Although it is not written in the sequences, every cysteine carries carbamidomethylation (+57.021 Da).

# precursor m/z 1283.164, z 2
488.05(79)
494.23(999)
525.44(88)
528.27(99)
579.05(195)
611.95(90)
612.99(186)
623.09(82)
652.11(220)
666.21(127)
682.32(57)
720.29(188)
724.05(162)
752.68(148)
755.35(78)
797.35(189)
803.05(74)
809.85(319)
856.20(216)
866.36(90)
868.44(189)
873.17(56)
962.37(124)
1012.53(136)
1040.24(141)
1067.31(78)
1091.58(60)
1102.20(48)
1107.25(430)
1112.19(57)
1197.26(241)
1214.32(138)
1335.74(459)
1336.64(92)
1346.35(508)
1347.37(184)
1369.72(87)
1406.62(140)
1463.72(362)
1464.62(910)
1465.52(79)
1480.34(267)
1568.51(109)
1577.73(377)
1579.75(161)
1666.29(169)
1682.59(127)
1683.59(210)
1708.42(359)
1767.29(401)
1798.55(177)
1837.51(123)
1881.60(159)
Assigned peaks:
ion	m/z
y4	494.23
y6	666.21
y8	866.36
y9-NH3	962.37
b11	1102.20
y10	1107.25
y12	1335.74
y12 isotope	1336.64
y13	1406.62
y14	1463.72
b16-H2O	1568.51
Best candidate: VTSEGALAEMLGADLQILSGDPHLK (0.90)
Elemental formula: C111H185N29O38S
Theoretical neutral mass: 2564.3156 Da
Share of listed intensity explained: 27%
Backbone bonds with an ion: 7 of 24
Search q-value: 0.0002
Source protein: Retinol-binding protein 3 (Rbp3, P49194)
Residues: 973-997

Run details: This one is from Mus musculus. Proteolysis: trypsin. These spectra were measured on LTQ Orbitrap Velos. Fragments were measured at unit resolution, so match them within 0.5 m/z.